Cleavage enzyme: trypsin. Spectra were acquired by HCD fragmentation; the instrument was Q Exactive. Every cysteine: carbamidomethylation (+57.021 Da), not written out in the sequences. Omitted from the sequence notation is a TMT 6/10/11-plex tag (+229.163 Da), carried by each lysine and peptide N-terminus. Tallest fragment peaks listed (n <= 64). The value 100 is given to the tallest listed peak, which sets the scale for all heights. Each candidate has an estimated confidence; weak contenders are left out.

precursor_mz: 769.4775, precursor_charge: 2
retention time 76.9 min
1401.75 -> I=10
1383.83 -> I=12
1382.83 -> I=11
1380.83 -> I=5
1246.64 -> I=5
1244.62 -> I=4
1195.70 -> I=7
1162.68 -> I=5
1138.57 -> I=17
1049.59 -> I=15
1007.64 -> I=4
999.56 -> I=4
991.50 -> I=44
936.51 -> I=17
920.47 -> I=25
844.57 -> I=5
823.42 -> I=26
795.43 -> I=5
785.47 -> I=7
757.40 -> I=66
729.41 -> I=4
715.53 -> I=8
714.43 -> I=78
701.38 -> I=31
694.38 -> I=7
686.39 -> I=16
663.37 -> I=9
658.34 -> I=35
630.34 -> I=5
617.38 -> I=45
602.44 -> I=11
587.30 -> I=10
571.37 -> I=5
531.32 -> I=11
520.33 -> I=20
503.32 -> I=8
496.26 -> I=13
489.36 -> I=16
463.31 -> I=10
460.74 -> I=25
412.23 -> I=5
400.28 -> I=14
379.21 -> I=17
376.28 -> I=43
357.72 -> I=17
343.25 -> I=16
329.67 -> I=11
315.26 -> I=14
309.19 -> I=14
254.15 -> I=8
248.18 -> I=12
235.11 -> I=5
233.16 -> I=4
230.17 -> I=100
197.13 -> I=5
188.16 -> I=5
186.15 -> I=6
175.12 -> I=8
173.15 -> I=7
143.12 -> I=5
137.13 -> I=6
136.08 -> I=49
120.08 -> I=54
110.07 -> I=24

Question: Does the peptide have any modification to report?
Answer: Modifications to report: none.

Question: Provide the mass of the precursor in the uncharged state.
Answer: 1536.940 Da. Working: subtract the proton mass 1.00728 from the m/z, then multiply by 2.

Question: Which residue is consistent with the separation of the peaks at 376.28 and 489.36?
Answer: The gap comes to 113.08. The residue that fits is leucine or isoleucine (L/I), residue mass 113.08.

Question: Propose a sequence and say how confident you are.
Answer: LGMYELLLK
ID confidence: 0.99

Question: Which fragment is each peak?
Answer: imm. Y 136.08 | whole tag 230.17 | a1 315.26 | b1 343.25 | y1 376.28 | b2 400.28 | y2 489.36 | a3 503.32 | b3 531.32 | y3 602.44 | b4 694.38 | y4 715.53 | a5 795.43 | b5 823.42 | y5 844.57 | b6 936.51 | y6 1007.64 | b7 1049.59 | b8 1162.68 | y8 1195.70
Probably co-isolated: ENNAVYAFLGLTAPPGSK, 3+, precursor 769.76. Ions: y2 463.31 | y3 520.33 | b3 587.30 | y4 617.38 | b4 658.34 | y5 714.43 | b5 757.40 | y6 785.47 | b6 920.47 | b7 991.50 | b8 1138.57